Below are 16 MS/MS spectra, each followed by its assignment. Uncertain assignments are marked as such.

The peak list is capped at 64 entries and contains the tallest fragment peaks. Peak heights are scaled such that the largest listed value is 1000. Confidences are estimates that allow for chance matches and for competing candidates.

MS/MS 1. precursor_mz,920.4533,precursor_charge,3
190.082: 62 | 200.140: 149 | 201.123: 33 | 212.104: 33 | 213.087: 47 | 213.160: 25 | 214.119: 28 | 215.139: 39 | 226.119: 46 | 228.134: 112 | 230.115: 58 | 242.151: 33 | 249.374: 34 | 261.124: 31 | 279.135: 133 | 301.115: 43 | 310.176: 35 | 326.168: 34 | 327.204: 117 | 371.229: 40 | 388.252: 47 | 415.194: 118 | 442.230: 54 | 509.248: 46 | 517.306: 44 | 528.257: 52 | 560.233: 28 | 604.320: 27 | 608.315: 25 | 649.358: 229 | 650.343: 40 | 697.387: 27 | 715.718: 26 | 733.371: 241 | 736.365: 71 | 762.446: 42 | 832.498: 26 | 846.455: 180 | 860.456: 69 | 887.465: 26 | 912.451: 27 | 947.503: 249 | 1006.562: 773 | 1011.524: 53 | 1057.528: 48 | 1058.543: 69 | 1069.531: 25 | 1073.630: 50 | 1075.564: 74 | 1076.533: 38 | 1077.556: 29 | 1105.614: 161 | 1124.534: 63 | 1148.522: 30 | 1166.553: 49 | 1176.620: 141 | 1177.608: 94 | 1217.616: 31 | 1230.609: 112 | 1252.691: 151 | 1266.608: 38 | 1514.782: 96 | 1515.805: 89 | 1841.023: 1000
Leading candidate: DGQPDILHTFWSSVTQTLSEELQK - 90%
Modifications: none
Molecular formula: C122H187N31O42
Precursor mass error: -2.5 ppm
Share of listed intensity explained: 21%
Bond coverage: 10 of 23
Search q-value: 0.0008
Protein: Conserved oligomeric Golgi complex subunit 5 (cog5, A0A2R8RQB0)
Peak annotations:
- b3, 301.115
- int. PDI, 326.168
- y3-NH3, 371.229
- y3, 388.252
- y4, 517.306
- y6, 733.371
- y7, 846.455
- y8, 947.503
- b19(2+), 1057.528
- y9-NH3, 1058.543
- y9, 1075.564
- b10, 1124.534
- y10, 1176.620

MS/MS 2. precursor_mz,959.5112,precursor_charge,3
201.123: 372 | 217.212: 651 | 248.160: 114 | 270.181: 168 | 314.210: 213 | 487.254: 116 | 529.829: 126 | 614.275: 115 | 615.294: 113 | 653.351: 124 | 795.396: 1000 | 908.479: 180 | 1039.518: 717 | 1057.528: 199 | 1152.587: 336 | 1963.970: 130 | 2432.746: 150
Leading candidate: SLIAAQGPLPNTTAEFLLMLYQQQTK - 90%
Modifications: none
Molecular formula: C130H210N32O39S
Precursor mass error: -1.2 ppm
Share of listed intensity explained: 66%
Bond coverage: 7 of 25
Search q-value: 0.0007
Protein: Receptor-type tyrosine-protein phosphatase C isoform X1 (ptprc, A0AC58II58)
Peak annotations:
- b2, 201.123
- y2, 248.160
- b3, 314.210
- y4-NH3, 487.254
- int. PNTTAE, 614.275
- y6, 795.396
- y7, 908.479
- y8, 1039.518
- y9, 1152.587

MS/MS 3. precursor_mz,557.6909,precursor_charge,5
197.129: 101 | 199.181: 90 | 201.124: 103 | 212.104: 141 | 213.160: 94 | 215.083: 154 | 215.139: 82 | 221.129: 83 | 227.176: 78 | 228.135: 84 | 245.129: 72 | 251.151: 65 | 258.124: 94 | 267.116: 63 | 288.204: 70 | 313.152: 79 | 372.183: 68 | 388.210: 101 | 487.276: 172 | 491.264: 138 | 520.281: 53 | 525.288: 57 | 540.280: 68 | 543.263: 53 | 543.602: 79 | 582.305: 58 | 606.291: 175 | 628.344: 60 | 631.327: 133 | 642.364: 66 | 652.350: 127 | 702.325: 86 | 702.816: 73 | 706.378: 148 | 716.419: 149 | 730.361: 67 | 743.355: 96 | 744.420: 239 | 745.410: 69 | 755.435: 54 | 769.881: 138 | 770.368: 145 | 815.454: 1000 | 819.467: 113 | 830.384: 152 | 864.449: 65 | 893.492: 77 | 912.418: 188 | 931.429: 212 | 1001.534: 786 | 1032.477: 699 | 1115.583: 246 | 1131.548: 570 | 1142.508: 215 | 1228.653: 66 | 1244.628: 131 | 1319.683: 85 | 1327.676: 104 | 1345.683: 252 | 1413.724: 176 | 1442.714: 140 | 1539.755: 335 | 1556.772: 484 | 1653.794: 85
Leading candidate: LHHVSGLAWLNPNTLVTTSHDAC[Carbamidomethyl]IK - 99%
Modifications: carbamidomethylation on C23
Molecular formula: C123H194N36O36S
Precursor mass error: +0.1 ppm
Share of listed intensity explained: 75%
Bond coverage: 19 of 24
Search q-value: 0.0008
Protein: WD repeat domain 1 (wdr1, Q7ZVQ3)
Peak annotations:
- int. TL-H2O, 197.129
- int. VT, 201.124
- int. NP, 212.104
- int. LV, 213.160
- int. TL, 215.139
- int. LN, 228.135
- b2, 251.151
- int. AW, 258.124
- int. PNT, 313.152
- y6(2+), 372.183
- b3, 388.210
- b4, 487.276
- y4, 491.264
- y5, 606.291
- b6, 631.327
- b18(3+), 652.350
- a7, 716.419
- y13(2+), 730.361
- y6, 743.355
- b7, 744.420
- y14-H2O(2+), 769.881
- y14-NH3(2+), 770.368
- b8, 815.454
- y7, 830.384
- y8, 931.429
- b9, 1001.534
- y9, 1032.477
- y10, 1131.548
- b11, 1228.653
- y11, 1244.628
- b24(2+), 1319.683
- y12-H2O, 1327.676
- y12, 1345.683
- y13-NH3, 1442.714
- y14-NH3, 1539.755
- y14, 1556.772
- y15-NH3, 1653.794

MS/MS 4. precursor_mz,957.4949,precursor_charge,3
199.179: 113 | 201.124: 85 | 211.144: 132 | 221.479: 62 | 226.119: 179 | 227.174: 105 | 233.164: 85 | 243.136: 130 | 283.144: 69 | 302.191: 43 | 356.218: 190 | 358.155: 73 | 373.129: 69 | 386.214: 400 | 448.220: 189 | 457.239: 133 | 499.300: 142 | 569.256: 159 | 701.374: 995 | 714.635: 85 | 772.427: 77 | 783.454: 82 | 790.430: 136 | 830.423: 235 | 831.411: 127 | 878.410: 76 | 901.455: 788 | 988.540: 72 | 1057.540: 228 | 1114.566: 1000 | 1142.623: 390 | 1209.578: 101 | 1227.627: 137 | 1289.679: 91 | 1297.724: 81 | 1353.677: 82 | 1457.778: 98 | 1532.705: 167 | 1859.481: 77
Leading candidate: LIELYGTPENIDVWLGGVAEPFAPGGR - 90%
Modifications: none
Molecular formula: C133H200N32O39
Precursor mass error: -0.8 ppm
Share of listed intensity explained: 66%
Bond coverage: 11 of 26
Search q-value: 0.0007
Protein: Eosinophil peroxidase isoform 1 precursor (mpx, A0A8M1P4H4)
Peak annotations:
- a2, 199.179
- int. APG, 226.119
- b2, 227.174
- int. IE, 243.136
- b3, 356.218
- y4, 386.214
- int. PENID, 569.256
- y7, 701.374
- b7-H2O, 772.427
- b7, 790.430
- y8, 830.423
- y9, 901.455
- y11, 1057.540
- y12, 1114.566
- y13, 1227.627
- b13, 1457.778

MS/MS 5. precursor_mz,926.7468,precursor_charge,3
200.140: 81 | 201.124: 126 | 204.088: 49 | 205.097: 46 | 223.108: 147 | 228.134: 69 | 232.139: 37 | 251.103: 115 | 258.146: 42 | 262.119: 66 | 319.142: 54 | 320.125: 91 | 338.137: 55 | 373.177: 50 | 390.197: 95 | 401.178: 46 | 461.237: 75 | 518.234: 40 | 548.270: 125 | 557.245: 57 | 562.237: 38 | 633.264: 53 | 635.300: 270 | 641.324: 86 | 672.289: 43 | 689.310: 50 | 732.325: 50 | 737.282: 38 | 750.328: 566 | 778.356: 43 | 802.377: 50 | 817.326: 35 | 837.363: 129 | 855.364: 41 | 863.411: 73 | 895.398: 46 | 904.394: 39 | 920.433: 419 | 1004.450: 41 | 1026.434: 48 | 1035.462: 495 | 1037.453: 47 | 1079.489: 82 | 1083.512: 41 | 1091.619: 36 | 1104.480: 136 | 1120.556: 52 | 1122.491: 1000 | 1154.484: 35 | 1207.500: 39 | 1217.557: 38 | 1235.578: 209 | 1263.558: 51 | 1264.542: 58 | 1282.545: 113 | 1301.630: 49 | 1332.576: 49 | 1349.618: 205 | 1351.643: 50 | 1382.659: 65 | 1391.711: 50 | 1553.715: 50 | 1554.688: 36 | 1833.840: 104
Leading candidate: SYSAGGGAGFGGGAGAGFNLSDGIDSSANEK - 99%
Modifications: none
Molecular formula: C116H172N34O46
Precursor mass error: +0.7 ppm
Share of listed intensity explained: 77%
Bond coverage: 18 of 30
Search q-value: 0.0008
Protein: Keratin 17 (krt17, Q1LXJ1)
Peak annotations:
- int. NL-CO, 200.140
- int. LS, 201.124
- int. GF, 205.097
- a2, 223.108
- int. NL, 228.134
- b2, 251.103
- y2-H2O, 258.146
- int. FN, 262.119
- int. GFN, 319.142
- b3-H2O, 320.125
- b3, 338.137
- y3-NH3, 373.177
- y3, 390.197
- y4, 461.237
- y10(2+), 518.234
- y5, 548.270
- b8-H2O, 633.264
- y6, 635.300
- y7-H2O, 732.325
- y7, 750.328
- b10, 855.364
- y8, 863.411
- y9, 920.433
- b13, 1026.434
- y10, 1035.462
- y11-H2O, 1104.480
- y11, 1122.491
- b15, 1154.484
- y12-H2O, 1217.557
- y12, 1235.578
- b17-H2O, 1264.542
- b17, 1282.545
- y13, 1349.618
- y15, 1553.715

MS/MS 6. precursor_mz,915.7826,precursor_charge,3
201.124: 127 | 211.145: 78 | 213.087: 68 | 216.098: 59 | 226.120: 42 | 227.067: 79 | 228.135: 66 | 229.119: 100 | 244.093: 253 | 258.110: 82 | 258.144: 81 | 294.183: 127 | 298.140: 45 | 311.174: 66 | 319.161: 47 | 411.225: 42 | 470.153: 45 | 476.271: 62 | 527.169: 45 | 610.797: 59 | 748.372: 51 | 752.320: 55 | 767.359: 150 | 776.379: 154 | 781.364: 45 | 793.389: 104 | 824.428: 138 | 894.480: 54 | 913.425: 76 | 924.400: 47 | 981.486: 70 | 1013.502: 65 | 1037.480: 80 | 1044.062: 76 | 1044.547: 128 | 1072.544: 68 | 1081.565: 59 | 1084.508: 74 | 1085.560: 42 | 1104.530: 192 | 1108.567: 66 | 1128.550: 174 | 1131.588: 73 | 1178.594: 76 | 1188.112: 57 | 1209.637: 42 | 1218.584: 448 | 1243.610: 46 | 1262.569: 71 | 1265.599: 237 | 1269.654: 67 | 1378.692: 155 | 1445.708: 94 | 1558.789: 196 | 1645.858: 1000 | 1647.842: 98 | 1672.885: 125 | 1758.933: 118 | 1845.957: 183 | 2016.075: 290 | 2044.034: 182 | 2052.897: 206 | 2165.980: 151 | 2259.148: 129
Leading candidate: DQQDGDAGLSLPGILHFIQYEWSR - 90%
Modifications: none
Molecular formula: C123H181N33O39
Precursor mass error: +2.4 ppm
Share of listed intensity explained: 40%
Bond coverage: 11 of 23
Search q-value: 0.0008
Protein: Striatin-4 (strn4, A0A8M9PC77)
Peak annotations:
- a2, 216.098
- b2-NH3, 227.067
- b2, 244.093
- int. GLS, 258.144
- b4-NH3, 470.153
- b5-NH3, 527.169
- y7, 981.486
- y18(2+), 1044.062
- y8, 1128.550
- y21-H2O(2+), 1178.594
- y9, 1265.599
- y10, 1378.692
- y13, 1645.858
- y14, 1758.933
- y15, 1845.957
- y17, 2016.075
- y20, 2259.148

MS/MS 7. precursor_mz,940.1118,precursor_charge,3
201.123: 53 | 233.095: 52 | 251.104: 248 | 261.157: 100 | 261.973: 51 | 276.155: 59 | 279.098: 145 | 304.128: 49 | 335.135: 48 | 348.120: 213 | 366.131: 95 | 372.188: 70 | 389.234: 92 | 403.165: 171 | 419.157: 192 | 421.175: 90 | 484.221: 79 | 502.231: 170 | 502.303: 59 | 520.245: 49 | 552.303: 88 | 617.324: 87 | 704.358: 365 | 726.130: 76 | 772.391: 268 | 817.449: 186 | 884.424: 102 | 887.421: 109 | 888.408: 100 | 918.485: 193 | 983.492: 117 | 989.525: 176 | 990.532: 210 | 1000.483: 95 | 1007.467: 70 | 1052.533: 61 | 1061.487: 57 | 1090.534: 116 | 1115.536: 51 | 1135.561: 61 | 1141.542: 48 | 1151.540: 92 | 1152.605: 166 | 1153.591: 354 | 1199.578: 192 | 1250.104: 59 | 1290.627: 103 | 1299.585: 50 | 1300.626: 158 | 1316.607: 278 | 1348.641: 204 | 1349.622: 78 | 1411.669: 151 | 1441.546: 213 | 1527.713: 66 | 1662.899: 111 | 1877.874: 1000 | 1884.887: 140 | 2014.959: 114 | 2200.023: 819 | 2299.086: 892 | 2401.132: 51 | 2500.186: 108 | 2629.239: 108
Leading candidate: STMTVVWERPSLDGGSDIDGYYLEK - 99%
Modifications: none
Molecular formula: C124H188N30O43S
Precursor mass error: -1.1 ppm
Share of listed intensity explained: 38%
Bond coverage: 15 of 24
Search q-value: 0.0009
Protein: Titin isoform X1 (ttn.2, A0AC58GHF7)
Peak annotations:
- y2, 276.155
- y3, 389.234
- b4-H2O, 403.165
- b4, 421.175
- b5-H2O, 502.231
- b5, 520.245
- y4, 552.303
- y6, 772.391
- y7, 887.421
- y8, 1000.483
- y18(2+), 1007.467
- b9, 1090.534
- y9, 1115.536
- y20-NH3(2+), 1141.542
- y21(2+), 1199.578
- y22(2+), 1250.104
- y12-NH3, 1299.585
- y12, 1316.607
- y17, 1884.887
- y19, 2200.023
- y20, 2299.086

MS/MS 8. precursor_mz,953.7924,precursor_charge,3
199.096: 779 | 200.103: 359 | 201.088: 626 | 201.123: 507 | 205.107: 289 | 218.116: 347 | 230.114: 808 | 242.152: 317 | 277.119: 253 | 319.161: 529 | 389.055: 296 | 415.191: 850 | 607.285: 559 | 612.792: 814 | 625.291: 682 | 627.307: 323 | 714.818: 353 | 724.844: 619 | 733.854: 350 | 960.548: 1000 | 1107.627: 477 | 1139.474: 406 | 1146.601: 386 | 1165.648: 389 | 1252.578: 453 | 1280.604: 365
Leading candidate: AEHSSLPEAC[Carbamidomethyl]GIITVLEEFLSEQTQA - 45%; else AEHSSLPEAC[Carbamidomethyl]GILTVLEEFLSEQTQA - 45%
Mass alone cannot separate the I and L versions.
Peak annotations (top candidate):
- y2-H2O, 200.103
- b2, 201.088
- y2, 218.116
- y3, 319.161
- b6-H2O, 607.285
- b6, 625.291
- b14-H2O(2+), 724.844
- b14(2+), 733.854
- b11, 1139.474
- b12, 1252.578

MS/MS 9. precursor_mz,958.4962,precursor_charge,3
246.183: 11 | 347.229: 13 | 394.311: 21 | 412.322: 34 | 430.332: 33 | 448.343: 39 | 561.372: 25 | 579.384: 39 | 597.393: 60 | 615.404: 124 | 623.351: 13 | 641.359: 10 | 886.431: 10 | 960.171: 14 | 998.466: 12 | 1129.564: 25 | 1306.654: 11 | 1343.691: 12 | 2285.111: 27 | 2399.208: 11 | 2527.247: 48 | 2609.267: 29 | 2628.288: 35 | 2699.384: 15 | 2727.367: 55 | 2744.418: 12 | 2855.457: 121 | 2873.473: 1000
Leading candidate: EREEQLTSLEAELTQLREELETVK - 90%
Modifications: none
Molecular formula: C121H205N33O47
Precursor mass error: +0.1 ppm
Share of listed intensity explained: 66%
Bond coverage: 6 of 23
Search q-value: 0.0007
Protein: Ribosome-binding protein 1b (rrbp1b, Q1LXR3)
Peak annotations:
- y2, 246.183
- y3, 347.229
- b7, 886.431
- b19, 2285.111
- b21, 2527.247
- b22, 2628.288
- a23, 2699.384
- b23, 2727.367
- y23, 2744.418
- prec, 2873.473

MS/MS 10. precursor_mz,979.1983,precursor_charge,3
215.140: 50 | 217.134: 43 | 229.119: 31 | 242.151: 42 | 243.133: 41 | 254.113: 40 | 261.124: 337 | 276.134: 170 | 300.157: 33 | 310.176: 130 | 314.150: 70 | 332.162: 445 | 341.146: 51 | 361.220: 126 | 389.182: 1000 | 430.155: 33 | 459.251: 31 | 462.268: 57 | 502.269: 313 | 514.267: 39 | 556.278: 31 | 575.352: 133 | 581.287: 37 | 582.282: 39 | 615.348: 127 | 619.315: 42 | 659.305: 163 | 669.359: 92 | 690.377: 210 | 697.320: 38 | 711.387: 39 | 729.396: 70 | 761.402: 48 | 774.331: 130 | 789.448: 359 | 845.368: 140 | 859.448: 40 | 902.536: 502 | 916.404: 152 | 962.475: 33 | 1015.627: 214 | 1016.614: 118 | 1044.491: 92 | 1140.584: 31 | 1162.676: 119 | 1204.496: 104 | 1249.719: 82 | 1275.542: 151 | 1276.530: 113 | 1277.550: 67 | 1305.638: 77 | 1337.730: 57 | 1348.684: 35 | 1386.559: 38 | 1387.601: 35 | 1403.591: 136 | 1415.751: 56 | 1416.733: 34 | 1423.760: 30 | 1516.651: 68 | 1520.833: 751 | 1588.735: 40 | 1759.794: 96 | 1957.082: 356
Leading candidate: ELPFSIGPVSIFQPSSSFIIVDLTSVR - 90%
Modifications: none
Molecular formula: C137H215N31O40
Precursor mass error: -0.4 ppm
Share of listed intensity explained: 44%
Bond coverage: 12 of 26
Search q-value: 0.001
Protein: Mucin 5.1, oligomeric mucus/gel-forming (muc5.1, X1WBL9)
Peak annotations:
- a2, 215.140
- b2, 243.133
- int. PFS-H2O, 314.150
- int. PFS, 332.162
- y3, 361.220
- y4, 462.268
- int. PFSIG, 502.269
- b5-H2O, 556.278
- y5, 575.352
- b6-H2O, 669.359
- y6, 690.377
- y7, 789.448
- y8, 902.536
- y9, 1015.627
- y10, 1162.676
- y11, 1249.719
- b13, 1415.751
- y13, 1423.760
- y14, 1520.833

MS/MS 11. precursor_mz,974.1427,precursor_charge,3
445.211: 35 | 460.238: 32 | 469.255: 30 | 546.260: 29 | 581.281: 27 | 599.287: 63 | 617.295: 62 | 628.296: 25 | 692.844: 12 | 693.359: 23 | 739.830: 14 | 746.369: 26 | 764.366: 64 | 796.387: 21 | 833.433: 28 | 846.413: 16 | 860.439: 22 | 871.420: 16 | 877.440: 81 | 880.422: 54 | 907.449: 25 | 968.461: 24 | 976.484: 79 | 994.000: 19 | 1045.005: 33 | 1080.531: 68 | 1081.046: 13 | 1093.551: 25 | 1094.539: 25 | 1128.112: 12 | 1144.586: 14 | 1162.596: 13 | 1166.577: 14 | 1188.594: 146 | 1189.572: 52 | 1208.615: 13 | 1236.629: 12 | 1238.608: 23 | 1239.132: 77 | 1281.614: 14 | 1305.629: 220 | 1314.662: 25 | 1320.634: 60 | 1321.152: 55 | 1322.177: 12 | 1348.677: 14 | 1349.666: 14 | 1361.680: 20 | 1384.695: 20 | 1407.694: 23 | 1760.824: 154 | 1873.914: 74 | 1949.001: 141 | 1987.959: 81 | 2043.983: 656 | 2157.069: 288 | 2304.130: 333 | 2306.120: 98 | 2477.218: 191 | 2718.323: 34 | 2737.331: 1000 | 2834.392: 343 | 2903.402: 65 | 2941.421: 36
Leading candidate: SPPYTAFLGNLPYDVSEESIRDFFR - 90%
Modifications: none
Molecular formula: C135H194N32O41
Precursor mass error: -0.6 ppm
Share of listed intensity explained: 35%
Bond coverage: 9 of 24
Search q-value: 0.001
Protein: Eukaryotic translation initiation factor 4B (eif4bb, F1Q8G3)
Peak annotations:
- b4, 445.211
- y3, 469.255
- b5, 546.260
- b6-H2O, 599.287
- b6, 617.295
- y11(2+), 692.844
- int. PYTAFL, 693.359
- b7, 764.366
- y14-H2O(2+), 871.420
- b8, 877.440
- y14(2+), 880.422
- prec-NH3(3+), 968.461
- y16(2+), 994.000
- b11-NH3, 1144.586
- y21(2+), 1238.608
- y11, 1384.695
- y17, 2043.983
- y18, 2157.069
- y19, 2304.130
- y23-H2O, 2718.323

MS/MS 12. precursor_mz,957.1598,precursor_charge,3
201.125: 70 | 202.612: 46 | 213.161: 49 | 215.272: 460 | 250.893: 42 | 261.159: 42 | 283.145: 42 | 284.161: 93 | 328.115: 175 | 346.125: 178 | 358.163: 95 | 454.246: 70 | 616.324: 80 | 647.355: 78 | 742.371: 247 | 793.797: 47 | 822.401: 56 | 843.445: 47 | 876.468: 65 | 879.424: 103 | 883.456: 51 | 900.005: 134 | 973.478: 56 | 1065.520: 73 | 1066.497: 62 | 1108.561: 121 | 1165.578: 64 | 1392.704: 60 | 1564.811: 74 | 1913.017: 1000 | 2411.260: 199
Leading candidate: ESELPVSYLSSISSLIVWHPANPSEK - 90%
Modifications: none
Molecular formula: C130H201N31O42
Precursor mass error: +1.1 ppm
Share of listed intensity explained: 30%
Bond coverage: 7 of 25
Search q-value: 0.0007
Protein: Microtubule-associated protein 1B (map1b, B2ZZ14)
Peak annotations:
- int. PVS, 284.161
- b3-H2O, 328.115
- b3, 346.125
- b7, 742.371
- y8, 879.424
- y9, 1065.520
- b13, 1392.704
- y14, 1564.811
- y22, 2411.260

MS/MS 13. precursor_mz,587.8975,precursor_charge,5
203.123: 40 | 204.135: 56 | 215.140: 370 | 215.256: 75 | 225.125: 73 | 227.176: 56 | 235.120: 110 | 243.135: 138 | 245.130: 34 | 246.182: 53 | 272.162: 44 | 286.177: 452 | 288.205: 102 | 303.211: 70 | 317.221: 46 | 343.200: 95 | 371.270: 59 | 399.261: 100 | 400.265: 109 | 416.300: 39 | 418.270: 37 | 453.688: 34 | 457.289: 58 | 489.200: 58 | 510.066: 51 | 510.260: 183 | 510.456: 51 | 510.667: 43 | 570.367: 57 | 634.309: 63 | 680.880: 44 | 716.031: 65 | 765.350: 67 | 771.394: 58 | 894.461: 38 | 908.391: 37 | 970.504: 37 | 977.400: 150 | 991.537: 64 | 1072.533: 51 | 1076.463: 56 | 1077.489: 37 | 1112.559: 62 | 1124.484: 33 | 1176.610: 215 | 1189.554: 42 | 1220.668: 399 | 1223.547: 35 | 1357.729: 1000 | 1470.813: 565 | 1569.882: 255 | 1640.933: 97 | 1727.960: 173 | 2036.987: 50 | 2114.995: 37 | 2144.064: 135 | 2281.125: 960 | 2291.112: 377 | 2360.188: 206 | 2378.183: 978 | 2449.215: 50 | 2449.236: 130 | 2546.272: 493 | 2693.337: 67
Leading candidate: ELFPAPHGDDESAVLHGLRPGTEYTVK - 99%
Modifications: none
Molecular formula: C131H199N35O42
Precursor mass error: -0.0 ppm
Share of listed intensity explained: 63%
Bond coverage: 13 of 26
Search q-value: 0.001
Protein: Fibronectin (fn1a, B0S602)
Peak annotations:
- a2, 215.140
- b2-H2O, 225.125
- int. PH, 235.120
- b2, 243.135
- int. FP, 245.130
- y2, 246.182
- y8, 894.461
- y20(2+), 1072.533
- y11, 1220.668
- y12, 1357.729
- y13, 1470.813
- y14, 1569.882
- y16, 1727.960
- y20, 2144.064
- y21, 2281.125
- y22-H2O, 2360.188
- y22, 2378.183
- y23, 2449.215
- y24, 2546.272
- y25, 2693.337

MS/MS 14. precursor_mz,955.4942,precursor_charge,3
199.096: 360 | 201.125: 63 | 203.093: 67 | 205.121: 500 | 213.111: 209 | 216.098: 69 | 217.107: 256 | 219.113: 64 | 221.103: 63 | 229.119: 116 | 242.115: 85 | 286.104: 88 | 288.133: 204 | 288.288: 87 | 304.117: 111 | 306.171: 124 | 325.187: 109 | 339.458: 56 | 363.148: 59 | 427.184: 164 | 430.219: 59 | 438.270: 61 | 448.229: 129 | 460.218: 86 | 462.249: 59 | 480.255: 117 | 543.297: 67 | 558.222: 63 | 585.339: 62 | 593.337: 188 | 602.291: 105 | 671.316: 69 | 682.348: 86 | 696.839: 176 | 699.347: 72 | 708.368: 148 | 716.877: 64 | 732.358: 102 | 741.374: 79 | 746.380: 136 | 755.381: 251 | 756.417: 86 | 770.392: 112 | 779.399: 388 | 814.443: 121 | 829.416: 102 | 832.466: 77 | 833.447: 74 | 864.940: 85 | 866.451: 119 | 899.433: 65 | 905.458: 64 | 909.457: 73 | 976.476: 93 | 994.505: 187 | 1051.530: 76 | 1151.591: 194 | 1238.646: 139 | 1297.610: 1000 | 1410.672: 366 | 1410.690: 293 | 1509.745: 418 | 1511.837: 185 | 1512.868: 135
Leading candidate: GLHTAIDASQSTDLVFASILAAFSAATSV - 90%
Modifications: none
Molecular formula: C127H202N32O43
Precursor mass error: +0.1 ppm
Share of listed intensity explained: 51%
Bond coverage: 12 of 28
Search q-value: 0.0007
Protein: Adenylate kinase 2, mitochondrial (ak2, A0A0F6PK88)
Peak annotations:
- int. SI, 201.125
- y2, 205.121
- int. SQ, 216.098
- int. FA, 219.113
- int. ID, 229.119
- int. STD-H2O, 286.104
- int. STD, 304.117
- y3, 306.171
- b5-H2O, 462.249
- b5, 480.255
- b6, 593.337
- y7, 682.348
- b14-H2O(2+), 696.839
- b7, 708.368
- b15-H2O(2+), 746.380
- b15(2+), 755.381
- b8, 779.399
- b9, 866.451
- b18-NH3(2+), 899.433
- b10-H2O, 976.476
- b10, 994.505
- b13, 1297.610
- b14, 1410.690
- b15, 1509.745

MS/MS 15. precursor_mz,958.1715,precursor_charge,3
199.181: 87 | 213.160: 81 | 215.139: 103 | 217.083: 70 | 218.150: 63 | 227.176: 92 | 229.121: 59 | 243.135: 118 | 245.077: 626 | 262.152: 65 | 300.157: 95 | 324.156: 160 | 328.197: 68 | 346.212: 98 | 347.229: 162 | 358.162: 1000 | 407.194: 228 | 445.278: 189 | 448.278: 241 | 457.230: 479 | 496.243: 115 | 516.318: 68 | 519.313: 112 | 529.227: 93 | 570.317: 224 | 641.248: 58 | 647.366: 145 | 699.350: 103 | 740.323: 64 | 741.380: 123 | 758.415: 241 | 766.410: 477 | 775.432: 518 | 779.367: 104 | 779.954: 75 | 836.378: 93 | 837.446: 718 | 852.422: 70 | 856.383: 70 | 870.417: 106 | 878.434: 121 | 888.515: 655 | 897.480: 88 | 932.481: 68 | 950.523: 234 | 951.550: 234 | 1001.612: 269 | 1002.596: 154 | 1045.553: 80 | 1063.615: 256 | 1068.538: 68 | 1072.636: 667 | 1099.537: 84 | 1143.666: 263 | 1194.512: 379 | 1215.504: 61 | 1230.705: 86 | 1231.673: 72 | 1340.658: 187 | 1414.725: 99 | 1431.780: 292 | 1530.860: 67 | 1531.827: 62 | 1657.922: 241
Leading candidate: not identified

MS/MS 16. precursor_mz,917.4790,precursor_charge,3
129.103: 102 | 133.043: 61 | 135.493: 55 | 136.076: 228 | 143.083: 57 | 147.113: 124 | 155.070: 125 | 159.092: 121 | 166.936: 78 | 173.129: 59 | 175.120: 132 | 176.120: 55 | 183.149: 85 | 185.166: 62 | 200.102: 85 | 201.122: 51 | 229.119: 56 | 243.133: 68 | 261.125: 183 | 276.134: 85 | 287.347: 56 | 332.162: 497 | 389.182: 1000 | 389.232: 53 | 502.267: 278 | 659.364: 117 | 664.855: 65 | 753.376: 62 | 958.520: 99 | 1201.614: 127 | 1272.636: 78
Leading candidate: unassigned

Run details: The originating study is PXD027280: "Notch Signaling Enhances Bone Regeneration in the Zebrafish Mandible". Organism: Danio rerio. Enzymatic digestion was performed using trypsin. The instrument was Q Exactive HF. Fragment peaks have been charge-reduced to 1+ wherever their charge could be determined.